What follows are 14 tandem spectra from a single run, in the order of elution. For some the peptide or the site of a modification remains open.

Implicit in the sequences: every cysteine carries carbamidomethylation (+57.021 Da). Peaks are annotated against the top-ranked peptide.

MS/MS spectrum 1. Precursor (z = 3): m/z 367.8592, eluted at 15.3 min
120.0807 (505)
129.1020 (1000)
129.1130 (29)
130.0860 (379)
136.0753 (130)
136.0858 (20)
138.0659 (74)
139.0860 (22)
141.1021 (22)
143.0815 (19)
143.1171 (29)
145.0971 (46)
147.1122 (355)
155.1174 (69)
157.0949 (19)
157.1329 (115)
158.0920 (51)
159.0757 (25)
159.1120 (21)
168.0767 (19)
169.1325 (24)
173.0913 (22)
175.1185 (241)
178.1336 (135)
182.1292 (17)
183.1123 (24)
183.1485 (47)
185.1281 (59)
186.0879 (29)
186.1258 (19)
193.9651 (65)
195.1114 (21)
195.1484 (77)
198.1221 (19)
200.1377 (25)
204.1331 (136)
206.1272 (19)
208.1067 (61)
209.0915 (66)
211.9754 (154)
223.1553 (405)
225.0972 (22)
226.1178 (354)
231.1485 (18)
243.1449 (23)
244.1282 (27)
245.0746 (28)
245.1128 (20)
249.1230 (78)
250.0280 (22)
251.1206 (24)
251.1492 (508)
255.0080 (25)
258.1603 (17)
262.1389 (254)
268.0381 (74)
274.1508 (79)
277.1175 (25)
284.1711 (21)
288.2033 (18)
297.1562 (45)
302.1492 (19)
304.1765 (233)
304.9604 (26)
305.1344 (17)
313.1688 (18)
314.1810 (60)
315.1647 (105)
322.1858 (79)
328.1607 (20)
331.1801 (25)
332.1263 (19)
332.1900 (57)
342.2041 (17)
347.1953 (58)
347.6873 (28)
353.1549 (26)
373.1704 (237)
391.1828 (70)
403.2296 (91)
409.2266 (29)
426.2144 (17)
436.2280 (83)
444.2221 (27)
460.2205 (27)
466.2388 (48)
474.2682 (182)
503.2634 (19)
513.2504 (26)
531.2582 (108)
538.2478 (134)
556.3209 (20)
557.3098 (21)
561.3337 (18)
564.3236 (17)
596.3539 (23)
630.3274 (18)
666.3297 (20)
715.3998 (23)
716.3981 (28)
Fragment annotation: 147.1122 = y1 +K; 262.1389 = y2 +D; 391.1828 = y3 +E; 538.2478 = y4 +F; 426.2144 = y7^2+ +ANK; 251.1492 = b2 +HL; 322.1858 = b3 +A; 436.2280 = b4 +N; 564.3236 = b5 +K; 129.1020 = y1-H2O; 130.0860 = y1-NH3; 244.1282 = y2-H2O; 245.1128 = y2-NH3; 373.1704 = y3-H2O; 304.1765 = b3-H2O; 274.1508 = b5-NH3^2+; 347.1953 = b6-H2O^2+; 347.6873 = b6-NH3^2+; 223.1553 = a2; 157.1329 = int. LA-CO; 158.0920 = int. AN-CO; 185.1281 = int. LA; 186.0879 = int. AN; 243.1449 = int. NK; 245.0746 = int. ED; 249.1230 = int. FE-CO; 277.1175 = int. FE; 314.1810 = int. ANK; 120.0807 = Imm-F
Possible sequences:
- HLANKFEDK (prob. 99%)
Mods: none
Chemical formula: C49H76N14O15
Error: -5.2 ppm
Backbone bonds with an ion: 7 of 8
Protein: Protein disulfide-isomerase A3 (Pdia3, P27773)

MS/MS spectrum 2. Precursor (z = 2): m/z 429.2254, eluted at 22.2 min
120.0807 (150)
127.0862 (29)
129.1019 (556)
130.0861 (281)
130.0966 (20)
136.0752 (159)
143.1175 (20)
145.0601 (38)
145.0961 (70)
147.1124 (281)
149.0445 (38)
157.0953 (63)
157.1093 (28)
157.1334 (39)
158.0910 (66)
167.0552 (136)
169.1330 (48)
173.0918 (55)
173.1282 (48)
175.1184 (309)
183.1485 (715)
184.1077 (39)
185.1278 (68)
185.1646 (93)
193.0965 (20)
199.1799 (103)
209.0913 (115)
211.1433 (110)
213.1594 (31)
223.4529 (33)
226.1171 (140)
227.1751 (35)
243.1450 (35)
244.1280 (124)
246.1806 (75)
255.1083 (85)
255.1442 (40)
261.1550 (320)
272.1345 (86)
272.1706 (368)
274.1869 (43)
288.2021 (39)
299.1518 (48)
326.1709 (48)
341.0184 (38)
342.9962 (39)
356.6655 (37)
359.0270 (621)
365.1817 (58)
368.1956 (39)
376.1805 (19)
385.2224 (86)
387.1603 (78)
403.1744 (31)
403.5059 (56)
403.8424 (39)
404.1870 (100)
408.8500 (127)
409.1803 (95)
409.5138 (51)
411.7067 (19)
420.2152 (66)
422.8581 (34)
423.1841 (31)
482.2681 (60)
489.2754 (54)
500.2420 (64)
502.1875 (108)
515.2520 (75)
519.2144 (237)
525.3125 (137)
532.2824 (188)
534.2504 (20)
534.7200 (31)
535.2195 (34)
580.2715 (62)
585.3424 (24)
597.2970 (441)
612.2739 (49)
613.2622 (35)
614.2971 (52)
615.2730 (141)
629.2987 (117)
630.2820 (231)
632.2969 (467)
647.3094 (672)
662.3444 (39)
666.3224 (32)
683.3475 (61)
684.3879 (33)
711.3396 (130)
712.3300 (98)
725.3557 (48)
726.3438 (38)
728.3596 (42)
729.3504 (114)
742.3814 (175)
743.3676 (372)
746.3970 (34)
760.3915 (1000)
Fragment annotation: 147.1124 = y1 +K; 261.1550 = y2 +N; 376.1805 = y3 +D; 532.2824 = y4 +R; 647.3094 = y5 +D; 760.3915 = y6 +L; 211.1433 = b2 +PL; 326.1709 = b3 +D; 482.2681 = b4 +R; 597.2970 = b5 +D; 299.1518 = b5^2+; 711.3396 = b6 +N; 129.1019 = y1-H2O; 130.0861 = y1-NH3; 243.1450 = y2-H2O; 244.1280 = y2-NH3; 515.2520 = y4-NH3; 629.2987 = y5-H2O; 630.2820 = y5-NH3; 742.3814 = y6-H2O; 743.3676 = y6-NH3; 580.2715 = b5-NH3; 183.1485 = a2; 683.3475 = a6; 272.1345 = int. DR; 387.1603 = int. DRD; 500.2420 = int. LDRD
Possible sequences:
- PLDRDNK (prob. 99%)
Mods: none
Chemical formula: C35H60N12O13
Error: -4.7 ppm
Backbone bonds with an ion: 6 of 6
Protein: DNA damage-binding protein 1 (Ddb1, Q3U1J4)

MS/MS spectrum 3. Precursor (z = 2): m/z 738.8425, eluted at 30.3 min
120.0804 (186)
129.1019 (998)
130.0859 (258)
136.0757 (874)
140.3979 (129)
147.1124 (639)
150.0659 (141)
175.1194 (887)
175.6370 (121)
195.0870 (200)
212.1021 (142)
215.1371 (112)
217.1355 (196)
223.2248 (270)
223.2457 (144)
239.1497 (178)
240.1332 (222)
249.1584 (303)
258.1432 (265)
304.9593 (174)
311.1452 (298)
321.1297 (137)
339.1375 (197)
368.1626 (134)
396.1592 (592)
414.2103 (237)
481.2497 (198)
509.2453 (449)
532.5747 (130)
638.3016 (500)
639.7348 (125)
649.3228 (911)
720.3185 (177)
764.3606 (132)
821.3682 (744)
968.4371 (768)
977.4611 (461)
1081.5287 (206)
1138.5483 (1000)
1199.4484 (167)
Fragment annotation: 175.1194 = y1 +R; 649.3228 = y6; 764.3606 = y7 +N[+0.9840]; 821.3682 = y8 +G; 968.4371 = y9 +F; 1081.5287 = y10 +L; 1138.5483 = y11 +G; 638.3016 = y12^2+ +H; 339.1375 = b4; 396.1592 = b5 +G; 509.2453 = b6 +L; 321.1297 = b4-H2O; 311.1452 = a4; 368.1626 = a5; 481.2497 = a6; 195.0870 = int. HG; 120.0804 = Imm-F
Possible sequences:
- GGSHGLFGN[+0.9840]STAQSR (prob. 98%)
Mods: deamidation on N9
Chemical formula: C60H93N21O23
Error: -3.3 ppm
Backbone bonds with an ion: 8 of 14
Protein: Trinucleotide repeat-containing gene 6B protein (Tnrc6b, Q8BKI2)

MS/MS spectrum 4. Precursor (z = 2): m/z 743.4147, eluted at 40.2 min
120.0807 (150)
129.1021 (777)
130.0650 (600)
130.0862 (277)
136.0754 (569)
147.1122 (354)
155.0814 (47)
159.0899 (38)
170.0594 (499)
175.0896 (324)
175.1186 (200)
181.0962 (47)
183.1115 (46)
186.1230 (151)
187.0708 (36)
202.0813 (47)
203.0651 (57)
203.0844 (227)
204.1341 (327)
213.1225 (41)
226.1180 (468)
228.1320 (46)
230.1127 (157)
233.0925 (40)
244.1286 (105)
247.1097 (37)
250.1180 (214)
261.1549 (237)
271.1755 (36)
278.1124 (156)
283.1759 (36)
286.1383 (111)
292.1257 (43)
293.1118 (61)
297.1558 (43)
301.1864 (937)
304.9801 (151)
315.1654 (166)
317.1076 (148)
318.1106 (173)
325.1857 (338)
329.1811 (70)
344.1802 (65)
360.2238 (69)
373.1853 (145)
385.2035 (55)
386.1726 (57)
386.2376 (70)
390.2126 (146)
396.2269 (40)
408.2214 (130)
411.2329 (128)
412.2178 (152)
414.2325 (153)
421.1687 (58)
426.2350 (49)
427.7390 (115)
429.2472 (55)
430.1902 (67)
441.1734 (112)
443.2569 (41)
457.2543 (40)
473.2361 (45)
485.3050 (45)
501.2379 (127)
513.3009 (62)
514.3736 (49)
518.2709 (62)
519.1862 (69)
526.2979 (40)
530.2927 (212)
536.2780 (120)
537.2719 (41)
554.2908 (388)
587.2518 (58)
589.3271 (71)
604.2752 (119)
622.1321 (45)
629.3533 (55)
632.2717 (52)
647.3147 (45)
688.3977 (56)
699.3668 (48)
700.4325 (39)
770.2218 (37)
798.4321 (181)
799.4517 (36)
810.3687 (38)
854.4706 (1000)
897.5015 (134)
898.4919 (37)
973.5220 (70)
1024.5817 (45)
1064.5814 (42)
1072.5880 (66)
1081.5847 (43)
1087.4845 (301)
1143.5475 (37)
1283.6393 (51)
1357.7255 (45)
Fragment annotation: 147.1122 = y1 +K; 261.1549 = y2 +N; 360.2238 = y3 +V; 589.3271 = y5 +TQ; 688.3977 = y6 +V; 973.5220 = y9 +DAV; 1072.5880 = y10 +V; 1357.7255 = y13 +GEV; 186.1230 = b2 +KG; 315.1654 = b3 +E; 414.2325 = b4 +V; 513.3009 = b5 +V; 699.3668 = b7 +DA; 798.4321 = b8 +V; 897.5015 = b9 +V; 129.1021 = y1-H2O; 130.0862 = y1-NH3; 244.1286 = y2-NH3; 297.1558 = b3-H2O; 396.2269 = b4-H2O; 386.2376 = a4; 485.3050 = a5
Possible sequences:
- KGEVVDAVVTQVNK (prob. 99%)
Mods: none
Chemical formula: C64H112N18O22
Error: -3.4 ppm
Backbone bonds with an ion: 11 of 13
Protein: DNA-directed RNA polymerase II subunit RPB7 (Polr2g, P62488)

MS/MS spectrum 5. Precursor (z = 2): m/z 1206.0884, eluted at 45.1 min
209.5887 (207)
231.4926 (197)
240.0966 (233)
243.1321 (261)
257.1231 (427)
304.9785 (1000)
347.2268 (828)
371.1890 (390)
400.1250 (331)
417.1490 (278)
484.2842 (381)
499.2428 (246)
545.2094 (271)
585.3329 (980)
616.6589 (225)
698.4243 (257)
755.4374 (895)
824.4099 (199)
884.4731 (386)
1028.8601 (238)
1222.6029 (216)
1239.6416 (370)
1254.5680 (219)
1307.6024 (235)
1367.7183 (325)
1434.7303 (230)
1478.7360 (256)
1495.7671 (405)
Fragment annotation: 347.2268 = y3 +SLK; 484.2842 = y4 +H; 585.3329 = y5 +T; 698.4243 = y6 +L; 755.4374 = y7 +G; 884.4731 = y8 +E; 1239.6416 = y11 +QQV; 1367.7183 = y12 +Q; 1495.7671 = y13 +Q; 243.1321 = b2 +LE; 371.1890 = b3 +Q; 499.2428 = b4 +Q; 1478.7360 = y13-NH3; 257.1231 = int. QQ; 417.1490 = int. QQC; 545.2094 = int. QQCQ
Possible sequences:
- LEQQCQQQQQQVEGLTHSLK at M+1 (prob. 99%)
Mods: only the fixed ones
Chemical formula: C99H164N32O36S
Backbone bonds with an ion: 12 of 19
Protein: Nuclear mitotic apparatus protein 1 (Numa1, E9Q7G0)

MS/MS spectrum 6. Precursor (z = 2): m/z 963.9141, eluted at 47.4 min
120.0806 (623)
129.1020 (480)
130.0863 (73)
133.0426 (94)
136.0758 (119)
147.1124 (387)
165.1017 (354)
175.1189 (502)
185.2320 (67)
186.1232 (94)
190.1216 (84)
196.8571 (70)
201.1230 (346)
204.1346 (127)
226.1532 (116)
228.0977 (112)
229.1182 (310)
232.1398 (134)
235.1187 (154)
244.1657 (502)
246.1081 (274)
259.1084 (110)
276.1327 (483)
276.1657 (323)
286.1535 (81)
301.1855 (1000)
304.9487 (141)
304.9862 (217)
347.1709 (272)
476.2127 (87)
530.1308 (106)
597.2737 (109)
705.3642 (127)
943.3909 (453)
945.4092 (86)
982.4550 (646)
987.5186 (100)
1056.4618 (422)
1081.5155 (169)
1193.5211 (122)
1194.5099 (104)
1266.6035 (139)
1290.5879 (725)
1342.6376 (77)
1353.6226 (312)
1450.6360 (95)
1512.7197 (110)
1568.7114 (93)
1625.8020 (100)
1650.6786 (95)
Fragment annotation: 175.1189 = y1 +R; 232.1398 = y2 +G; 943.3909 = y8; 1056.4618 = y9 +L; 1193.5211 = y10 +H; 597.2737 = y10^2+; 1290.5879 = y11 +P; 1450.6360 = y12 +C; 1650.6786 = y14 +AE; 276.1327 = b2 +FQ; 347.1709 = b3 +A; 476.2127 = b4 +E; 259.1084 = b2-NH3; 120.0806 = Imm-F; 133.0426 = Imm-C(cam)
Possible sequences:
- FQAECPHLCETSFSGR at M+1 (prob. 99%)
Mods: only the fixed ones
Chemical formula: C81H120N24O27S2
Backbone bonds with an ion: 9 of 15

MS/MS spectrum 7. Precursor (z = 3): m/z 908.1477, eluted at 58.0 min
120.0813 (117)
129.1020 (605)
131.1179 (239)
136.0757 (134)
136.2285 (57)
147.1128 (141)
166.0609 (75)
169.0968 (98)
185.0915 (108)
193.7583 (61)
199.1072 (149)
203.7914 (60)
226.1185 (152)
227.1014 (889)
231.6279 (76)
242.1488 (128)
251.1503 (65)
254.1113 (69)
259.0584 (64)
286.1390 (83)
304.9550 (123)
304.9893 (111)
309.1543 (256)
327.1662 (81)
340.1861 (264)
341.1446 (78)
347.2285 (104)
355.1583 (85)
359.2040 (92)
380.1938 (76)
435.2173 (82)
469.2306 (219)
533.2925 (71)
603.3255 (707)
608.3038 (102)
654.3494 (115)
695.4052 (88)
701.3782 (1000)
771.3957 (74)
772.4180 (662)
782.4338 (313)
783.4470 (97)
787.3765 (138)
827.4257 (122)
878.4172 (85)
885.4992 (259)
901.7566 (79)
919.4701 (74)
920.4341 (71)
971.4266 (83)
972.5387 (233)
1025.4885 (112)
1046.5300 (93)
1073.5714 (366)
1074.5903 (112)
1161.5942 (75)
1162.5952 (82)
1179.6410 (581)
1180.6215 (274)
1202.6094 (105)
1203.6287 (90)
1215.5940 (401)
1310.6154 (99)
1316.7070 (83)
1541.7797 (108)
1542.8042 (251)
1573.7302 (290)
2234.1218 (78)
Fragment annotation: 147.1128 = y1 +K; 347.2285 = y3 +SI; 533.2925 = y5 +GE; 701.3782 = y7 +PA; 772.4180 = y8 +A; 885.4992 = y9 +I; 972.5387 = y10 +S; 1073.5714 = y11 +T; 1202.6094 = y12 +E; 1541.7797 = y15 +PEI; 771.3957 = y15^2+; 695.4052 = b7; 782.4338 = b8 +S; 1179.6410 = b12; 129.1020 = y1-H2O; 1162.5952 = b12-NH3; 226.1185 = int. PAG; 286.1390 = int. PST; 309.1543 = int. PQT-H2O; 327.1662 = int. PQT; 340.1861 = int. PEI; 355.1583 = int. PAGE; 469.2306 = int. PEIE
Possible sequences:
- KPPSTLASPQTAPEIETSIAPAGESIK at M+2 (prob. 90%)
Mods: none
Chemical formula: C119H198N30O42
Backbone bonds with an ion: 12 of 26

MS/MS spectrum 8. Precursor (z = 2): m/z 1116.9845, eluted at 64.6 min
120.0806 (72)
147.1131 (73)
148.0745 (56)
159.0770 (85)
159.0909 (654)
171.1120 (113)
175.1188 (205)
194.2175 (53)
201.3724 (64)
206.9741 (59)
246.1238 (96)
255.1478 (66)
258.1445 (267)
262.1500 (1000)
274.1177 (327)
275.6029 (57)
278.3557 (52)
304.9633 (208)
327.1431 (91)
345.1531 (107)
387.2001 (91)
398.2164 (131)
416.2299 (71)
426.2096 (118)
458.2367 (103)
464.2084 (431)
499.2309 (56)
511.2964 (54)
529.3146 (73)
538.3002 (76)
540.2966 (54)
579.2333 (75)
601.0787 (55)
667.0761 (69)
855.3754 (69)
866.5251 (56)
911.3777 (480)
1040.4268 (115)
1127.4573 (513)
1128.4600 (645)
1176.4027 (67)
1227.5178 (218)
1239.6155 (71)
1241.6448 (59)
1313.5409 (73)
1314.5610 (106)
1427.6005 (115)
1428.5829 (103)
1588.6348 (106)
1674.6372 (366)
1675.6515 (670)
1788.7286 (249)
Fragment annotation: 175.1188 = y1 +R; 262.1500 = y2 +S; 464.2084 = y4 +SD; 579.2333 = y5 +D; 911.3777 = y9; 1040.4268 = y10 +E; 1127.4573 = y11 +S; 1313.5409 = y13 +SV; 1428.5829 = y14 +N[+0.9840]; 1675.6515 = y16 +SC; 1788.7286 = y17 +L; 171.1120 = b2 +VA; 258.1445 = b3 +S; 426.2096 = b4-H2O; 159.0770 = int. AS; 246.1238 = int. SW-CO; 274.1177 = int. SW; 327.1431 = int. ASW-H2O; 345.1531 = int. ASW; 387.2001 = int. SWL; 458.2367 = int. ASWL; 120.0806 = Imm-F; 159.0909 = Imm-W; 1128.4600 = y11 M+1
Possible sequences:
- VASWLSCN[+0.9840]SVSEGGFADSDSR at M+1 (prob. 50%)
- VASWLSCNSVSEGGFADSDSR at M+2 (prob. 40%)
A deamidated peptide is hard to tell from a heavier isotope of the unmodified one.
Protein: Histone-lysine N-methyltransferase SETDB1 (Setdb1, O88974)

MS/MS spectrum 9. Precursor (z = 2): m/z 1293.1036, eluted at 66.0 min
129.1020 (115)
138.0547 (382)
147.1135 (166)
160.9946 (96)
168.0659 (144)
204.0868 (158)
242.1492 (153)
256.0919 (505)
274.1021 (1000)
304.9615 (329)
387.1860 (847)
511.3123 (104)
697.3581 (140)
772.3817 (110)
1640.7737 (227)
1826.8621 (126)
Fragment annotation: 147.1135 = y1 +K; 697.3581 = y6; 1640.7737 = y15; 274.1021 = b3 +DSA; 387.1860 = b4 +L; 129.1020 = y1-H2O; 256.0919 = b3-H2O; 242.1492 = int. IQ
Possible sequences:
- DSALIQMADGNQSQLAMNHLN[+0.9840]GQK (prob. 65%)
- something unlisted (prob. 35%)

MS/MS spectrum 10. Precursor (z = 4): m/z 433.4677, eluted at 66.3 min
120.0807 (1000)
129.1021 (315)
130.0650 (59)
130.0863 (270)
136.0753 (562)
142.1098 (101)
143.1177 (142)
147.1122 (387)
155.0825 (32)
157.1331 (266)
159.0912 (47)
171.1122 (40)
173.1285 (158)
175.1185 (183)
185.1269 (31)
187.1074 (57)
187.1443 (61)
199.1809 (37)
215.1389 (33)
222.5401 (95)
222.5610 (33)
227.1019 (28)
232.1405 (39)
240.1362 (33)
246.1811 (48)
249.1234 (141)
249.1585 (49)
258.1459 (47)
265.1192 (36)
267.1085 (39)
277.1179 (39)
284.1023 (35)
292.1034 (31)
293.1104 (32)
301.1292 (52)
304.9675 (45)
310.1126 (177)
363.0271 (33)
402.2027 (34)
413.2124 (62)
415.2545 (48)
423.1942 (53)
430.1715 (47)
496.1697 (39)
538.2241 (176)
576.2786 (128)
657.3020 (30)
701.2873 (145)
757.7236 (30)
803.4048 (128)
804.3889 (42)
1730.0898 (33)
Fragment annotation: 147.1122 = y1 +K; 413.2124 = y3 +HE; 576.2786 = y4 +Y; 803.4048 = y7 +GGL; 402.2027 = y7^2+; 310.1126 = b3 +DGH; 423.1942 = b4 +L; 538.2241 = b5 +D; 701.2873 = b6 +Y; 129.1021 = y1-H2O; 130.0863 = y1-NH3; 258.1459 = y2-H2O; 292.1034 = b3-H2O; 430.1715 = int. YHE; 136.0753 = Imm-Y
Possible sequences:
- DGHLDYLIGGLYHEK at M+1 (prob. 99%)
Mods: none
Chemical formula: C79H116N20O24
Backbone bonds with an ion: 8 of 14
Protein: WD repeat-containing protein 89 (Wdr89, Q9D0R9)

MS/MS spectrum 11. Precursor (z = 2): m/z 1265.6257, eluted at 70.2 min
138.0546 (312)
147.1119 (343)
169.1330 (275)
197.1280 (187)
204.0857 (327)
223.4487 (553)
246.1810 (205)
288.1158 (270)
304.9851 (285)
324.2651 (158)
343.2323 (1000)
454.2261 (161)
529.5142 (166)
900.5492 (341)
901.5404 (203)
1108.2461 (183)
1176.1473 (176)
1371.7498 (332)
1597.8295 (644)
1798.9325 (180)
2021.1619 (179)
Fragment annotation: 147.1119 = y1 +K; 246.1810 = y2 +V; 343.2323 = y3 +P; 900.5492 = y8; 1371.7498 = y13; 1597.8295 = y15 +PE; 1798.9325 = y17 +SN; 288.1158 = b3 +TEG; 454.2261 = b5-H2O; 169.1330 = int. PV-CO; 197.1280 = int. PV
Possible sequences:
- TEGIAVCSNPEPASSEPVTFIPVK at M+1 (prob. 90%)
Mods: only the fixed ones
Chemical formula: C111H177N27O38S
Backbone bonds with an ion: 8 of 23
Protein: Nuclear exosome regulator NRDE2 (Nrde2, Q80XC6)

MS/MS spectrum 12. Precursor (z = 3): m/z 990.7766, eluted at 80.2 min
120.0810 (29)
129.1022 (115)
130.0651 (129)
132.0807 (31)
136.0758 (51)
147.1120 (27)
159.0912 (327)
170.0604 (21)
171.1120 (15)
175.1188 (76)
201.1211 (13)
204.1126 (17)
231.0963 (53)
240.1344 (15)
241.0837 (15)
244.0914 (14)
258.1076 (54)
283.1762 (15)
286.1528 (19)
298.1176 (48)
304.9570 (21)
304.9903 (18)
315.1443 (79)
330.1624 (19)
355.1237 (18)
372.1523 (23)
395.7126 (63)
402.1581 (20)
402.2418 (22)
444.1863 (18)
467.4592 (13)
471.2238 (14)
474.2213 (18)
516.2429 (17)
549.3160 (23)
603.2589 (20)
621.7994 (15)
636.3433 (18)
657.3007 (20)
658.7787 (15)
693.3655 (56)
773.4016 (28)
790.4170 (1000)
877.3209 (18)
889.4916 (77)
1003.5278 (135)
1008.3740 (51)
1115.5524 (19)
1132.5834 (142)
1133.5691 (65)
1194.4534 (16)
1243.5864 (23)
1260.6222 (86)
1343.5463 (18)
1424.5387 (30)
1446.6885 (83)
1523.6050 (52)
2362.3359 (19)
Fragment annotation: 175.1188 = y1 +R; 402.2418 = y4 +GGI; 549.3160 = y5 +F; 636.3433 = y6 +S; 693.3655 = y7 +G; 790.4170 = y8 +P; 395.7126 = y8^2+; 889.4916 = y9 +V; 1003.5278 = y10 +N; 1132.5834 = y11 +E; 1260.6222 = y12 +Q; 1446.6885 = y13 +W; 773.4016 = y14^2+ +V; 474.2213 = b4; 603.2589 = b5 +E; 877.3209 = b7 +CN; 1008.3740 = b8 +M; 1194.4534 = b9 +W; 1424.5387 = b11 +TE; 1523.6050 = b12 +V; 1115.5524 = y11-NH3; 1243.5864 = y12-NH3; 171.1120 = int. GI; 231.0963 = int. TE; 244.0914 = int. EN; 258.1076 = int. QE; 286.1528 = int. VW; 315.1443 = int. WQ; 330.1624 = int. TEV; 372.1523 = int. QEN; 444.1863 = int. WQE; 516.2429 = int. WTEV; 120.0810 = Imm-F; 159.0912 = Imm-W
Possible sequences:
- SEKEECNMWTEVWQENVPGSFGGIR at M+1 (prob. 99%)
Mods: only the fixed ones
Chemical formula: C128H189N35O43S2
Backbone bonds with an ion: 17 of 24
Protein: Proteasome adapter and scaffold protein ECM29 (Ecpas, Q6PDI5)

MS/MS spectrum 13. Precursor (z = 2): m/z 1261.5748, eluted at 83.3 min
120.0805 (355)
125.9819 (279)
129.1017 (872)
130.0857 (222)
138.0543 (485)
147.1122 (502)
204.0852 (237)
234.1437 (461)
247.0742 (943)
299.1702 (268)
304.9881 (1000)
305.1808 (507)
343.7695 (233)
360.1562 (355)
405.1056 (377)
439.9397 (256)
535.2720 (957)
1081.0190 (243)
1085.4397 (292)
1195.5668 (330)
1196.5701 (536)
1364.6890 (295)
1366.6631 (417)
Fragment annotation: 147.1122 = y1 +K; 234.1437 = y2 +S; 305.1808 = y3 +A; 535.2720 = y5 +TE; 1364.6890 = y12; 247.0742 = b2 +DM; 360.1562 = b3 +L; 1085.4397 = b9; 129.1017 = y1-H2O; 130.0857 = y1-NH3; 405.1056 = int. CED
Possible sequences:
- DMLCEDLAHATEQLNMLTEASK at M+2 (prob. 90%)
Mods: only the fixed ones
Chemical formula: C103H170N28O39S3
Backbone bonds with an ion: 8 of 21
Protein: Kinesin-like protein KIF15 (Kif15, Q6P9L6)

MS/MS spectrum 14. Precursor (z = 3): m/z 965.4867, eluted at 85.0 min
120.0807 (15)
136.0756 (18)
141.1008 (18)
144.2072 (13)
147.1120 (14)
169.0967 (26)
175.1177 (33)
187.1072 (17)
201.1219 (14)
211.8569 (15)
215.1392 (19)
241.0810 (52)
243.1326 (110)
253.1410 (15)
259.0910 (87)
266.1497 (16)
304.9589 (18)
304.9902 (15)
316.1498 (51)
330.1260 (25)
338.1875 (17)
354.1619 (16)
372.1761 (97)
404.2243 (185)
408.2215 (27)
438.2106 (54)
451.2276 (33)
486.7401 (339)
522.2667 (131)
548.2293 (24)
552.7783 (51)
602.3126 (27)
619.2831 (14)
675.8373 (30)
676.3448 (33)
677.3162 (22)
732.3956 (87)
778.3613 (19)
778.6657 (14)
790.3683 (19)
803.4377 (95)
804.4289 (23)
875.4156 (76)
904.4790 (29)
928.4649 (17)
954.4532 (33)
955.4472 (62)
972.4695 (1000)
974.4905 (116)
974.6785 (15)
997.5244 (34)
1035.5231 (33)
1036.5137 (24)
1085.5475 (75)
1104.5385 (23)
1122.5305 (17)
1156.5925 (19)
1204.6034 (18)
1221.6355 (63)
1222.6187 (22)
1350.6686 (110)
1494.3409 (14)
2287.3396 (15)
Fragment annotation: 175.1177 = y1 +R; 404.2243 = y4 +GTA; 677.3162 = y7 +SAD; 778.3613 = y8 +T; 875.4156 = y9 +P; 438.2106 = y9^2+; 972.4695 = y10 +P; 486.7401 = y10^2+; 1085.5475 = y11 +L; 1156.5925 = y12 +A; 169.0967 = b2 +AP; 266.1497 = b3 +P; 408.2215 = b5 +AA; 522.2667 = b6 +N; 732.3956 = b8 +PL; 803.4377 = b9 +A; 904.4790 = b10 +T; 954.4532 = y10-H2O; 955.4472 = y10-NH3; 141.1008 = a2; 187.1072 = int. SV; 215.1392 = int. EL-CO; 241.0810 = int. EE-H2O; 243.1326 = int. EL; 259.0910 = int. EE; 316.1498 = int. SVE; 330.1260 = int. EEA; 354.1619 = int. ELE-H2O; 372.1761 = int. ELE; 451.2276 = int. PPAAN
Possible sequences:
- APPAANPLATM[+15.9949]SVELEEALPPTSADGTAR at M+1 (prob. 90%)
Mods: oxidation on M11
Chemical formula: C123H201N33O45S
Backbone bonds with an ion: 15 of 28
Protein: H1.10 linker histone (H1f10, A0A991ENW0)

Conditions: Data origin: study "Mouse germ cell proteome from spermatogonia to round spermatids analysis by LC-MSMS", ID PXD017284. Origin (species): Mus musculus. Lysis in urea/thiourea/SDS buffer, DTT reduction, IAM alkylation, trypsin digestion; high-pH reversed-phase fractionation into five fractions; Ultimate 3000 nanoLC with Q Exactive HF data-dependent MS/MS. Recorded for this sample: material: male germ cells; fraction: fraction 2. Digestion was done with trypsin. Instrument: Q Exactive HF; fragmentation: HCD.